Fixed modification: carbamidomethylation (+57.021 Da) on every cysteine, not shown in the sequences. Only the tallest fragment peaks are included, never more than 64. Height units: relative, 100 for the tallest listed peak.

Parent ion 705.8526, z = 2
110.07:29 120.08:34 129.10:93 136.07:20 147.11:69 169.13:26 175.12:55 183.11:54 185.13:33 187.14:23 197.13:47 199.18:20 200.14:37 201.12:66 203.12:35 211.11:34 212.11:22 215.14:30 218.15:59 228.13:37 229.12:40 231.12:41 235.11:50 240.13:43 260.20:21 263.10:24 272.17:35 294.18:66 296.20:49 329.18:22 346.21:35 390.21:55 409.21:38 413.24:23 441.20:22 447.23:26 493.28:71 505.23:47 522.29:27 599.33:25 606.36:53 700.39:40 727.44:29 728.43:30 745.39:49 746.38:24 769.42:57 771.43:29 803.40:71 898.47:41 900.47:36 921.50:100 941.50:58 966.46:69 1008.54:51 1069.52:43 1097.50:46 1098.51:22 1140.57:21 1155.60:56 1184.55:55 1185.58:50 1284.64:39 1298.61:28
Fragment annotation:
| m/z | ion |
|---|---|
| 175.12 | y1 +R |
| 390.21 | y4 +GAS |
| 505.23 | y5 +N[Deamidated] |
| 746.38 | y7 +QI |
| 803.40 | y8 +G |
| 966.46 | y9 +Y |
| 1097.50 | y10 +M |
| 215.14 | b2 +LT |
| 197.13 | b2-H2O |
| 296.20 | b3-H2O |
| 187.14 | a2 |
| 136.07 | Imm-Y |
Likeliest peptide: LTVMYGQIN[Deamidated]GASR
Match probability: 0.99
Other candidates: none in contention
PTMs: deamidation on N9
Formula: C60H99N17O20S
Calculated mass: 1409.6973 Da
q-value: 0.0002
Protein match: E3 ubiquitin/ISG15 ligase TRIM25 (TRIM25, A6QLA8)
Residues: 207-219
Organism: Bos taurus
Observed mass: 1409.691 Da
Residues whose order the peaks leave open: L1-T2, Q7-I8, G10-S12

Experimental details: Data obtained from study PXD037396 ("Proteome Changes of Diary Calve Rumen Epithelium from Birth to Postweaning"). Derived from Bos taurus. Sample details: strain: Holstein; material: rumen epithelium. The sample was digested using trypsin. Data were collected with HCD fragmentation on Q Exactive HF.